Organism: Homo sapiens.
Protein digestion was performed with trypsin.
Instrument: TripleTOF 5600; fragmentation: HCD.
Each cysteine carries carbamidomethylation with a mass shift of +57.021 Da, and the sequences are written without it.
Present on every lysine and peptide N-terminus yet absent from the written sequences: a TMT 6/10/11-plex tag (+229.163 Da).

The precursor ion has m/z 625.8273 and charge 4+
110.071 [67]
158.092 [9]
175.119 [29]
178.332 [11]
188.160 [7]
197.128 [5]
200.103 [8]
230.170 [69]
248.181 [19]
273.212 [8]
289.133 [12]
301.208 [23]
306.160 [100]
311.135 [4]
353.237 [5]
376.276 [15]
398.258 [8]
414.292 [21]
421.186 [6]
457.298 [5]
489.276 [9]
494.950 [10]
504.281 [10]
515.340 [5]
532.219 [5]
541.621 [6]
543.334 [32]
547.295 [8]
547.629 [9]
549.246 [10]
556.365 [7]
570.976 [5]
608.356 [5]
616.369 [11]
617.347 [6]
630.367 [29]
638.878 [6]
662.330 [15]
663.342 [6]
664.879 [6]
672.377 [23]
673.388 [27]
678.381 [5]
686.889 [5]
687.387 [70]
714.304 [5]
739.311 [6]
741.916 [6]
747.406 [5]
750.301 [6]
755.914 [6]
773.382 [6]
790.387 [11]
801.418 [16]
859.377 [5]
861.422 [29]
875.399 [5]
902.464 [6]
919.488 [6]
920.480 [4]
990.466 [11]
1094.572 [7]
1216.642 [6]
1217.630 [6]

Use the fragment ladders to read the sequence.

The precursor, m/z 625.8273 with charge state 4+, has neutral mass 2499.280 Da.

The y series goes from the C-terminus, and its starting value is water plus a proton (19.018):
y1 175.119: +156.101 = R
y2 306.160: +131.041 = M
y3 421.186: +115.026 = D
y4 549.246: +128.060 = Q
y5 662.330: +113.084 = L/I
y6 790.387: +128.057 = Q
y7 861.422: +71.035 = A
y8 990.466: +129.044 = E
From the final y ion to the whole peptide (MH+): 1509.82 = an open gap

b series, reading in from the N-terminus, initial value a proton (1.007):
b1 301.208: +300.201 = A with the terminal +229.16
b2 414.292: +113.084 = L/I
b3 543.334: +129.042 = E
b4 672.377: +129.043 = E
b5 801.418: +129.041 = E
b6 902.464: +101.046 = T

b 902.464 plus y 990.466 differs from the neutral mass plus two protons by 608.36 = an open gap

Together the steps give ALEEET<608.36>EAQLQDMR, with each open stretch written as its mass. L = Leu or Ile.

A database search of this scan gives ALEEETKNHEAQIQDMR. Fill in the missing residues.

K[+229.1629]NH weighs 608.360, for the gap of 608.36.
Whole peptide: calculated 2499.279 Da, measured 2499.280.

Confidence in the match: very strong, 99%
Fragment matches: [(110.071, "immonium H"), (158.092, "y1-NH3"), (175.119, "y1"), (200.103, "AQ internal"), (230.170, "cleaved tag"), (273.212, "a1"), (289.133, "y2-NH3"), (301.208, "b1"), (306.160, "y2"), (414.292, "b2"), (421.186, "y3"), (504.281, "b9(3+)"), (515.340, "a3"), (532.219, "y4-NH3"), (543.334, "b3"), (547.295, "b10(3+)"), (547.629, "b10(3+) isotope"), (549.246, "y4"), (570.976, "b11(3+)"), (630.367, "b7(2+)"), (662.330, "y5"), (672.377, "b4"), (678.381, "b8-H2O(2+)"), (687.387, "b8(2+)"), (747.406, "b9-NH3(2+)"), (755.914, "b9(2+)"), (790.387, "y6"), (801.418, "b5"), (861.422, "y7"), (902.464, "b6"), (990.466, "y8")]